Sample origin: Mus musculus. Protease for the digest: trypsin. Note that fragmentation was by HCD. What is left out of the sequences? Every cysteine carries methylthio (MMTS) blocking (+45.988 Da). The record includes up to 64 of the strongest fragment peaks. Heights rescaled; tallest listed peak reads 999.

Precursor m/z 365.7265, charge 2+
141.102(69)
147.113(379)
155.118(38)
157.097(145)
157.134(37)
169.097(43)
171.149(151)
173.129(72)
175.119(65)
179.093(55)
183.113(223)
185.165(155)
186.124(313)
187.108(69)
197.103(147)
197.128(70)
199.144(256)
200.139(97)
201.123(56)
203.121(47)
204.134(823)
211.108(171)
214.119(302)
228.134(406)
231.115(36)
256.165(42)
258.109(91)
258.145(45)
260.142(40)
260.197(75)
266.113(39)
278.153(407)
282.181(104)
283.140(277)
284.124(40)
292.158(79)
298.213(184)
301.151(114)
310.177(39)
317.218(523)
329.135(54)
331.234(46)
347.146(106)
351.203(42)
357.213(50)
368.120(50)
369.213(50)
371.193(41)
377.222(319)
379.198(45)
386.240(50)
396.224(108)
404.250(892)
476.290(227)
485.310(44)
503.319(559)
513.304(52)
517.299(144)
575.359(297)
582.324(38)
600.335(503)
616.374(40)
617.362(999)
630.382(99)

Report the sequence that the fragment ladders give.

Since the precursor at m/z 365.7265 has charge 2+, its neutral mass is 729.438 Da.

y ladder as read from the C-terminus, with water plus a proton (19.018) as the base:
y1 147.113: +128.095 = K
y2 204.134: +57.021 = G
y3 317.218: +113.084 = L/I
y4 404.250: +87.032 = S
y5 503.319: +99.069 = V
y6 617.362: +114.043 = N
Spacing between the final y ion and MH+: 113.08 = L/I

With a calculated mass of 729.438 Da, INVSLGK is the matched peptide. Note that the steps do not separate L from I.

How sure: 0.99
Peak annotations:
617.36 y6
404.25 y4
204.13 y2
503.32 y5
317.22 y3
600.34 y6-NH3
228.13 b2
147.11 y1
186.12 y2-H2O
214.12 internal-NV
283.14 internal-NVS-H2O
183.11 internal-SL-H2O
211.11 b2-NH3
301.15 internal-NVS
396.22 b4-H2O
200.14 a2
173.13 internal-SL-CO
187.11 y2-NH3
201.12 internal-SL
386.24 y4-H2O
357.21 parent-NH3^2
258.15 internal-SLG
485.31 y5-H2O
310.18 b3-NH3